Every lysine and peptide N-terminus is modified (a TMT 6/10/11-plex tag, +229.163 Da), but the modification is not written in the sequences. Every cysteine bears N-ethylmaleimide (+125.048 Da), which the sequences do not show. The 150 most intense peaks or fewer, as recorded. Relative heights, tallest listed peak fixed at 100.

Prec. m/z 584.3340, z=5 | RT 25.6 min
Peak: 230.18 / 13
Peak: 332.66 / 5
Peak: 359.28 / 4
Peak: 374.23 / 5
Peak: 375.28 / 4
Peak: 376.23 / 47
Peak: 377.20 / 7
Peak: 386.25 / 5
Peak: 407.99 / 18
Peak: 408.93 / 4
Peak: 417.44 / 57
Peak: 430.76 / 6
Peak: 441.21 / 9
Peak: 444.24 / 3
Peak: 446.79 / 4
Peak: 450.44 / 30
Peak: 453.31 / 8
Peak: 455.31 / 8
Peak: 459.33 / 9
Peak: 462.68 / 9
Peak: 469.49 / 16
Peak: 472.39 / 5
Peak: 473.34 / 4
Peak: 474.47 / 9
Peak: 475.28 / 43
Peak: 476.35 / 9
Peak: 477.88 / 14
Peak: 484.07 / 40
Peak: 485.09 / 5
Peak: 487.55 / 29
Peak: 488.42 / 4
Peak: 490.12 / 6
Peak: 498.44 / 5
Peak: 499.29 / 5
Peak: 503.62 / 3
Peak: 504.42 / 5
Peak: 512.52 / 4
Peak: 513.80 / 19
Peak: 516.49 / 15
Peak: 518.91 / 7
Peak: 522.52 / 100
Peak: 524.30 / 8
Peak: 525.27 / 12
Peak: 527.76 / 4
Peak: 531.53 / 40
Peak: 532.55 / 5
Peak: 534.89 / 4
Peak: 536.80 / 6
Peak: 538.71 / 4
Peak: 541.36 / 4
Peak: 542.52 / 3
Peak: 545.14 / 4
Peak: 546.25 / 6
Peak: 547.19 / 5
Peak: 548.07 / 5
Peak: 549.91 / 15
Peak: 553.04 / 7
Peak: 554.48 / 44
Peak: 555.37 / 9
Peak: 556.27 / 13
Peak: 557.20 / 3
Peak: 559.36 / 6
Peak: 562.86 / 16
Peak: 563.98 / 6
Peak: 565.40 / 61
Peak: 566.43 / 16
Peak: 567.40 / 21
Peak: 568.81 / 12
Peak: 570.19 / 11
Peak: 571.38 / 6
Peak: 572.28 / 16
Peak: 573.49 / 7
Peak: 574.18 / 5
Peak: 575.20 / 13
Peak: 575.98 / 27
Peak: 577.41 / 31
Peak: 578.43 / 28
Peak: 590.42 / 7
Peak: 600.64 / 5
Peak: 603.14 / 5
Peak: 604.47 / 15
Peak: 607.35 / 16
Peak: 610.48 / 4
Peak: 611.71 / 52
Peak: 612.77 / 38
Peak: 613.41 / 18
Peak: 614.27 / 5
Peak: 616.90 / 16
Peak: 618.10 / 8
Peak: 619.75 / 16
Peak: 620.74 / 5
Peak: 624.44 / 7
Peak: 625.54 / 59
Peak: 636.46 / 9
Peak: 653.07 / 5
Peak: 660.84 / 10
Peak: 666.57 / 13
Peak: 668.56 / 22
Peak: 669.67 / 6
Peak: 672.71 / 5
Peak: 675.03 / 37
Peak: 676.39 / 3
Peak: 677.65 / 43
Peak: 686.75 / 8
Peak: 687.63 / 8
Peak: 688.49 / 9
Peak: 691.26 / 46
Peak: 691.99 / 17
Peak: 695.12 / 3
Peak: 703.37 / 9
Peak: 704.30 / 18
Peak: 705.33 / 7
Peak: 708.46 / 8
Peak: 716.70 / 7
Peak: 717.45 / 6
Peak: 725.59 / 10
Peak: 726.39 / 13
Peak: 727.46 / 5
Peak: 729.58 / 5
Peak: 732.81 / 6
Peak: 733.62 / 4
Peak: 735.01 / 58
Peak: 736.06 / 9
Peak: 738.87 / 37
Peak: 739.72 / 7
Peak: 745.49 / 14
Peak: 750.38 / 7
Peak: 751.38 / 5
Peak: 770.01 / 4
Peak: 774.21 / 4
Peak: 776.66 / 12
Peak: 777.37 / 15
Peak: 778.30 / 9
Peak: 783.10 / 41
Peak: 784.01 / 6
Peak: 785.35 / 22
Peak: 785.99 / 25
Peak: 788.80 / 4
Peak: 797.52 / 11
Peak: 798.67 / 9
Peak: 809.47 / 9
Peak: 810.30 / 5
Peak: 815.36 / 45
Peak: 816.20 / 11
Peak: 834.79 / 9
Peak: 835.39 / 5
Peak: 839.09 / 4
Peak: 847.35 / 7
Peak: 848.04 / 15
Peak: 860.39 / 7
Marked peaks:
376.23 y1
475.28 y2
590.42 y3
704.30 y4
531.53 y5++
735.01 y8++
386.25 b1
625.54 b9++
417.44 b9+++
675.03 b10++
450.44 b10+++
725.59 b11++
484.07 b11+++
783.10 b12++
522.52 b12+++
565.40 b13+++
738.87 b15+++
815.36 b17+++
455.31 b2-H2O
377.20 y1 13C
476.35 y2 13C
705.33 y4 13C
Candidate: RSPSRPLPEVTDEYKNDVK
Confidence: fairly high, 90%
Competing matches: nothing close
Modified residues: only the fixed ones; Mass error: +2.0 ppm; Explained intensity: 36%; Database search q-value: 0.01; Taxon: Mus musculus; Order not shown by the fragments: S2-E9

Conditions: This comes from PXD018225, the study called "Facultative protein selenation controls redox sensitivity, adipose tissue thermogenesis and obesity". The sample is from Mus musculus. The proteins were cleaved with trypsin. Recorded with CID fragmentation (instrument: LTQ Orbitrap Velos). Fragments were measured at unit resolution, so match them within 0.5 m/z.